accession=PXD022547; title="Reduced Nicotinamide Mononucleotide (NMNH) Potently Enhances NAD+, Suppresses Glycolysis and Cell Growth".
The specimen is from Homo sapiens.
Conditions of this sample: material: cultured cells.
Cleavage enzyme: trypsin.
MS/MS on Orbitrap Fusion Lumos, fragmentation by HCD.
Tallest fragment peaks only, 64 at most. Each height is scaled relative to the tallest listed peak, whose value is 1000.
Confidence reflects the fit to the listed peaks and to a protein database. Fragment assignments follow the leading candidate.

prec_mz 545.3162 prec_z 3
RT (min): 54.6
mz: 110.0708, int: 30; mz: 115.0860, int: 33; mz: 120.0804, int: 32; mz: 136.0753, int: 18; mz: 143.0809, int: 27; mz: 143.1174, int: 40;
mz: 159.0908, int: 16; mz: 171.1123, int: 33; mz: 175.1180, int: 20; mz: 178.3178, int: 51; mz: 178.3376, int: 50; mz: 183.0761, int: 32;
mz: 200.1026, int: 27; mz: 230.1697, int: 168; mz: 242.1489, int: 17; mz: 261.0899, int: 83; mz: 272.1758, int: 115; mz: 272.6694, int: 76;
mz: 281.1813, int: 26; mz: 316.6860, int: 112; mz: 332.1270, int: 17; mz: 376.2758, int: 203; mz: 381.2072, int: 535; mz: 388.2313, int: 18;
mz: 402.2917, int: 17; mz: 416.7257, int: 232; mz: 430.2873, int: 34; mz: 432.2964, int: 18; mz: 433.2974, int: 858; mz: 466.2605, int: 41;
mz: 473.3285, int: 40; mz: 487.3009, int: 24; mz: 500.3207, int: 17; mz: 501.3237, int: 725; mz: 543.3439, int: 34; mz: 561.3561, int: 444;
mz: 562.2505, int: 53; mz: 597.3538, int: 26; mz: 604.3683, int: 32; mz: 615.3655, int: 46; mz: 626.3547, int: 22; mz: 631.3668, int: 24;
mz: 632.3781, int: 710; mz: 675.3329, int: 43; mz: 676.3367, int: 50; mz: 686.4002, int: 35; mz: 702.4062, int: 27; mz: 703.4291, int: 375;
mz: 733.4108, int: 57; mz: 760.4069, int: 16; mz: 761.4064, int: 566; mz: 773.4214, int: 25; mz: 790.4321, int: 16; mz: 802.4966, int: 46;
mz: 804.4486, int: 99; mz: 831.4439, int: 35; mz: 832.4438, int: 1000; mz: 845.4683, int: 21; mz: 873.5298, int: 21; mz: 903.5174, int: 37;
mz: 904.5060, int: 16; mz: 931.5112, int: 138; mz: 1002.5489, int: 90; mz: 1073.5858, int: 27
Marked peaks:
y(1)	376.28
y(2)	433.30
y(3)	561.36
y(3)(2+)	281.18
y(5)	703.43
y(6)	802.50
y(7)	873.53
b(1)	430.29
b(2)	501.32
b(3)(2+)	316.69
b(4)	761.41
b(4)(2+)	381.21
b(5)	832.44
b(5)(2+)	416.73
b(6)	931.51
b(6)(2+)	466.26
b(7)	1002.55
b(8)	1073.59
y(3)-H2O	543.34
y(3)-NH3(2+)	272.67
y(4)-NH3	615.37
y(5)-NH3	686.40
a(1)	402.29
a(2)	473.33
a(3)	604.37
a(4)	733.41
a(5)	804.45
a(6)	903.52
AA-CO internal	115.09
AA internal	143.08
AV-CO internal	143.12
AV internal	171.11
AQ internal	200.10
AVA internal	242.15
ME internal	261.09
AME internal	332.13
intact tag	230.17
Peptide candidates:
1) [TMT6plex]-K[Lactyl]AMEAVAAQGK[TMT6plex] (more likely than not, 75%)
Neutral mass: 1632.927 Da